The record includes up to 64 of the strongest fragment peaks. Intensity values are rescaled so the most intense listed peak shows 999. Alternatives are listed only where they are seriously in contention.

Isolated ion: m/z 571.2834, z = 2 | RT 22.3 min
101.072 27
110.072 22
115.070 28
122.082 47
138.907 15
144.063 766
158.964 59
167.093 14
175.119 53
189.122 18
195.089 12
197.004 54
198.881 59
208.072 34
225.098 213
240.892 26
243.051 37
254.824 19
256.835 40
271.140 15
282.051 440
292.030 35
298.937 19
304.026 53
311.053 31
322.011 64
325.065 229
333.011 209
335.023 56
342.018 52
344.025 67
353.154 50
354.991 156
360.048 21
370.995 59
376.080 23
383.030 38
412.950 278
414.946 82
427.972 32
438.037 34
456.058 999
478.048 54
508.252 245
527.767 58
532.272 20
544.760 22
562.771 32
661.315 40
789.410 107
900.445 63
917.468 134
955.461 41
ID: SHQKEDELR (good)
Mods: none; Molecular formula: C46H76N16O18; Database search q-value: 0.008
Fragment matches: 175.119 y1+; 532.272 y4+; 661.315 y5+; 789.410 y6+; 917.468 y7+; 527.767 y8++; 225.098 b2+; 353.154 b3+; 900.445 y7-NH3+; 562.771 p-NH3++; 101.072 Q immonium; 110.072 H immonium

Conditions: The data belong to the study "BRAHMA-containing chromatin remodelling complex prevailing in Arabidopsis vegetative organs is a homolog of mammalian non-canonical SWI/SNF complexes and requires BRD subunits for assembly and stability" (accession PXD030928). The biological source of the sample is Arabidopsis thaliana. The study uses GFP-trap immunoprecipitation followed by mass spectrometry to define the subunit composition of Arabidopsis SWI/SNF complexes built around the BRM ATPase. Baits include BRM-GFP, BRD1-GFP, BDH2-GFP and SWP73B-YFP, and BRM-GFP pull-downs are repeated in brd double and triple mutant backgrounds, with and without proteasome inhibition by MG132. Conditions of this sample: strain: Col-0; extract: GFP-Trap immunoprecipitate, on-bead tryptic digest. Cleaved with trypsin. Source instrument: Orbitrap Exploris 480.